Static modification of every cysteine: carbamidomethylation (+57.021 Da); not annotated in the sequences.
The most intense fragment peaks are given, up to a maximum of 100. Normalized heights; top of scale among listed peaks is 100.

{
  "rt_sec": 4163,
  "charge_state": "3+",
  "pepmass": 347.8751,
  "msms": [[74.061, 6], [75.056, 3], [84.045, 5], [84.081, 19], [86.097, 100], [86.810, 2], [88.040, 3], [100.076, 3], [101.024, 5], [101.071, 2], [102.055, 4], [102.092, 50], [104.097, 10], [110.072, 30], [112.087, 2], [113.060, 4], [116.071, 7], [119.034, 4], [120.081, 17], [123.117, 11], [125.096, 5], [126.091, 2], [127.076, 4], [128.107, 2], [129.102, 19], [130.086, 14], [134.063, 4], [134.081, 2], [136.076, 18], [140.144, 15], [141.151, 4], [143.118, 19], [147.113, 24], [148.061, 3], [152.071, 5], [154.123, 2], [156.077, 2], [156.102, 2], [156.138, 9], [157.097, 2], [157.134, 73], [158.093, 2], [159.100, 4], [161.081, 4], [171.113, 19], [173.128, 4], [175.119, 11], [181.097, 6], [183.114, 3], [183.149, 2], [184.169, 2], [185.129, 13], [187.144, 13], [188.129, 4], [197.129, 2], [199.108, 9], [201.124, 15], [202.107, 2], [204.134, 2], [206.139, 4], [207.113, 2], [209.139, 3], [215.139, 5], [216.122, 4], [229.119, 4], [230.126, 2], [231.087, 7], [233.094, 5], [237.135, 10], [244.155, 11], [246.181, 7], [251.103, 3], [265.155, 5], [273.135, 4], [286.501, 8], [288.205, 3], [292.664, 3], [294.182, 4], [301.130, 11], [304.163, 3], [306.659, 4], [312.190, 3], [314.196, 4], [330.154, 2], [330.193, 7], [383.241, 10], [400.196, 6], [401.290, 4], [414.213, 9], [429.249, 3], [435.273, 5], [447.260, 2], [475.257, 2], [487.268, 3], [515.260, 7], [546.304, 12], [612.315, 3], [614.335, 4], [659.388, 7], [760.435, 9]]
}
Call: ALPTIYHVK
Estimated probability: 95%
PTMs: none
Molecular formula: C50H80N12O12
Calculated monoisotopic mass: 1040.6019 Da
Mass error: +1.5 ppm
Cleavages seen: 6 of 8
Source protein: Thioredoxin-related transmembrane protein 1 (dpy-11, G5EC91)
Location: 94-102
Taxon: Caenorhabditis elegans
Measured neutral mass: 1040.603 Da
Termini: one end was not made by the enzyme
Marked peaks:
y1	147.113
y1^2	74.061
y2	246.181
y3	383.241
y4	546.304
y6	760.435
y7^2	429.249
y7^3	286.501
b2	185.129
y1-18	129.102
y1-17	130.086
a2	157.134
int. LPT-18	294.182
int. LPT	312.190
int. YHV	400.196
int. IYH	414.213
int. PTIY	475.257
int. TIYH	515.260
int. PTIYH	612.315
imm(K-17)	84.081
imm(L/I)	86.097
imm(H)	110.072
imm(Y)	136.076

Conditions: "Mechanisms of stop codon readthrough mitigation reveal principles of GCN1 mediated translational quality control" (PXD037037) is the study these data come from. The study covers Caenorhabditis elegans and Homo sapiens. The digest was prepared with trypsin. The measurements used Q Exactive HF as the mass spectrometer and HCD for fragmentation.